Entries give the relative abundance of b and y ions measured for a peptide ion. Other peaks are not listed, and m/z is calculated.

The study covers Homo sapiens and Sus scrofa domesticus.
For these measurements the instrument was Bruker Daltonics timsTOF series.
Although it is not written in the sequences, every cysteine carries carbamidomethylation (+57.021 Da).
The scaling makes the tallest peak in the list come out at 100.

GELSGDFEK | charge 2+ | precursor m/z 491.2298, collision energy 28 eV
423.224|99 [y_3]
444.209|82 [b_5]
538.251|19 [y_4]
595.272|100 [y_5]
682.304|65 [y_6]
795.388|72 [y_7]

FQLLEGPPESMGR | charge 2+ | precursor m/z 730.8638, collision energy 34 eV
276.134|79 [b_2]
389.218|91 [b_3]
450.213|78 [y_4]
631.345|100 [b_5]
676.308|26 [y_6]
688.366|76 [b_6]
773.361|76 [y_7]
830.383|77 [y_8]
959.425|56 [y_9]
1072.509|47 [y_10]
1185.593|33 [y_11]

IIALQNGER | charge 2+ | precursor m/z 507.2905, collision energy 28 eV
361.183|21 [y_3]
475.226|11 [y_4]
716.369|19 [y_6]
787.406|100 [y_7]
900.490|7 [y_8]

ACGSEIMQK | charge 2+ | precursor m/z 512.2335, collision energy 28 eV
275.171|52 [y_2]
406.212|59 [y_3]
519.296|100 [y_4]
618.255|29 [b_6]
648.339|59 [y_5]
735.371|36 [y_6]
792.392|63 [y_7]
952.423|59 [y_8]